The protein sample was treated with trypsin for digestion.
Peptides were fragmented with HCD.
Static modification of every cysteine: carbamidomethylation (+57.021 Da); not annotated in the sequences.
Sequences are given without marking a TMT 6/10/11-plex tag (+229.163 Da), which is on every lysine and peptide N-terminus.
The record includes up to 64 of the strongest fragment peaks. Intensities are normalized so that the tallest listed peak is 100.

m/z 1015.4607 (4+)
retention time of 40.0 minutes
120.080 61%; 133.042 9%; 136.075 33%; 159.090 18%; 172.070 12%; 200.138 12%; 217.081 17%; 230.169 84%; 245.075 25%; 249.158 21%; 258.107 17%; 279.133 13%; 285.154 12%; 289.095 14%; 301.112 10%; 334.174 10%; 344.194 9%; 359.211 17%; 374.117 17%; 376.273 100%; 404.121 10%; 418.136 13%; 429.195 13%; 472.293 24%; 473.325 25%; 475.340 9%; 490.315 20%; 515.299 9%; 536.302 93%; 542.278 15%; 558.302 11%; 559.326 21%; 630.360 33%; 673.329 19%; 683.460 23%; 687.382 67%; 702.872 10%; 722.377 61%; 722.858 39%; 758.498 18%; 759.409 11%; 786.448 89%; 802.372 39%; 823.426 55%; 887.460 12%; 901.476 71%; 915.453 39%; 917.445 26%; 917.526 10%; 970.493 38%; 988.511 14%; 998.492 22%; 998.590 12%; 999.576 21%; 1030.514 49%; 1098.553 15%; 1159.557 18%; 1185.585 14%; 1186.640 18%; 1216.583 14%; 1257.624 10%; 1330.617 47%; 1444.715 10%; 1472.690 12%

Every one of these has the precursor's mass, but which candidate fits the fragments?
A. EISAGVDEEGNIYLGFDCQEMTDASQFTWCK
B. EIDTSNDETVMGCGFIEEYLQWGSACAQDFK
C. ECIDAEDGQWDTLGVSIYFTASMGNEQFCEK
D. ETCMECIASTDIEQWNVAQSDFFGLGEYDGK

Candidate A, EISAGVDEEGNIYLGFDCQEMTDASQFTWCK. Matched ions (b and y): 20 for A, 3 for B, 2 for C and 2 for D.

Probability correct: 0.99
Interpreted peaks: 120.08 = imm. F; 133.04 = imm. C(cam); 136.08 = imm. Y; 159.09 = imm. W; 172.07 = internal GN; 217.08 = internal TD; 230.17 = tag ion; 245.08 = internal DE; 258.11 = internal QE; 285.15 = internal GNI; 289.10 = internal CQ; 301.11 = internal EGN; 334.17 = internal YLG; 359.21 = b1; 374.12 = internal DEE; 376.27 = y1; 404.12 = internal DCQ; 418.14 = internal CQE; 472.29 = b2; 536.30 = y2; 559.33 = b3; 630.36 = b4; 687.38 = b5; 722.38 = y3; 786.45 = b6; 802.37 = y11(2+); 823.43 = y4; 901.48 = b7; 970.49 = y5; 1030.51 = b8; 1098.55 = y6; 1159.56 = b9; 1185.59 = y7; 1216.58 = b10; 1330.62 = b11; 1472.69 = y10